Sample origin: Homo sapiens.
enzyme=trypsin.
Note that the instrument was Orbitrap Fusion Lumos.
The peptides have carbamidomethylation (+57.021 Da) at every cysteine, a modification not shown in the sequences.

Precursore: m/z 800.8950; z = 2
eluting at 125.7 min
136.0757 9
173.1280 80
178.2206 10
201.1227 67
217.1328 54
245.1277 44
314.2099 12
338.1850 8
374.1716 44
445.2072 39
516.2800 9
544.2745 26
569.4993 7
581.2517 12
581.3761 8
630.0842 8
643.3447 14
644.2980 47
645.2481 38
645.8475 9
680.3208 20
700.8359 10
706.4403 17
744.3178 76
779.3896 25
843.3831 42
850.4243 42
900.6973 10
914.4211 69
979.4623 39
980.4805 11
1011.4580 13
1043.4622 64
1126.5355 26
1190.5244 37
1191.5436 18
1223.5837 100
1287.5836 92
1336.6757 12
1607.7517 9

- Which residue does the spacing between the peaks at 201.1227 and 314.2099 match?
  Spacing 113.0872 -> leucine or isoleucine (L/I), residue mass 113.0841.

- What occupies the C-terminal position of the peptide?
  Arginine, symbol R.

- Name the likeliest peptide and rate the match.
  SILPFEAVVCM[Oxidation]YR
Conf.: confident, 99%

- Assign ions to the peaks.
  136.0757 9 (imm(Y))
173.1280 80 (a2)
178.2206 10 (?)
201.1227 67 (b2)
217.1328 54 (internal PF-CO)
245.1277 44 (internal PF)
314.2099 12 (b3)
338.1850 8 (y2)
374.1716 44 (internal PFE)
445.2072 39 (internal PFEA)
516.2800 9 (?)
544.2745 26 (internal PFEAV)
569.4993 7 (?)
581.2517 12 (y4-CH4SO)
581.3761 8 (?)
630.0842 8 (?)
643.3447 14 (internal PFEAVV)
644.2980 47 (y10++)
645.2481 38 (y4)
645.8475 9 (?)
680.3208 20 (y5-CH4SO)
700.8359 10 (y11++)
706.4403 17 (?)
744.3178 76 (y5)
779.3896 25 (y6-CH4SO)
843.3831 42 (y6)
850.4243 42 (y7-CH4SO)
900.6973 10 (?)
914.4211 69 (y7)
979.4623 39 (y8-CH4SO)
980.4805 11 (?)
1011.4580 13 (?)
1043.4622 64 (y8)
1126.5355 26 (y9-CH4SO)
1190.5244 37 (y9)
1191.5436 18 (?)
1223.5837 100 (y10-CH4SO)
1287.5836 92 (y10)
1336.6757 12 (y11-CH4SO)
1607.7517 9 (?)

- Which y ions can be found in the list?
  y2, y4, y5, y6, y7, y8, y9, y10 and y11.